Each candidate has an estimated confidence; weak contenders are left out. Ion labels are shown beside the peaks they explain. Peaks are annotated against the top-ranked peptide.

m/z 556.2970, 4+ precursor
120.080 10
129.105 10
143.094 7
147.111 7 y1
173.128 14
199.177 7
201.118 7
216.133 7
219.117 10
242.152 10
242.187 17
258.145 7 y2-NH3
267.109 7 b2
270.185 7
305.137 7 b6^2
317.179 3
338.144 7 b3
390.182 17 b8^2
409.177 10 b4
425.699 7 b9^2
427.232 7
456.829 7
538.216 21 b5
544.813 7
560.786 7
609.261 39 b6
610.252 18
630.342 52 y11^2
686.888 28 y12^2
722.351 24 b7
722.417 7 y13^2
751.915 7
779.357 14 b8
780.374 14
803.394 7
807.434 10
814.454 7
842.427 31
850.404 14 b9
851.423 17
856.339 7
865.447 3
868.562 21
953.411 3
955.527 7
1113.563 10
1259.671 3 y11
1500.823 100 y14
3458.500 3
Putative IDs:
#1 HEAAEALGALGDKESLELLQK	0.99
Modified residues: none
Calculated monoisotopic mass: 2221.1590 Da
Error: -0.1 ppm
Backbone bonds with an ion: 10 of 20
Observed mass: 2221.159 Da
Residues whose order the peaks leave open: H1-E2, G11-Q20

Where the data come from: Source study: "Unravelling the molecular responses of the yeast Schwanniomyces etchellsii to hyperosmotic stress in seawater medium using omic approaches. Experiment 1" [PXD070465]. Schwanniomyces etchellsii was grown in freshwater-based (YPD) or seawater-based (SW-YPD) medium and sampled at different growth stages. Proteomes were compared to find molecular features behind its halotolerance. Conditions of this sample: organism: Schwanniomyces etchellsii; strain: CECT 11406; material: yeast cells. Enzymatic digestion was performed using trypsin. The instrument used was TripleTOF 6600+.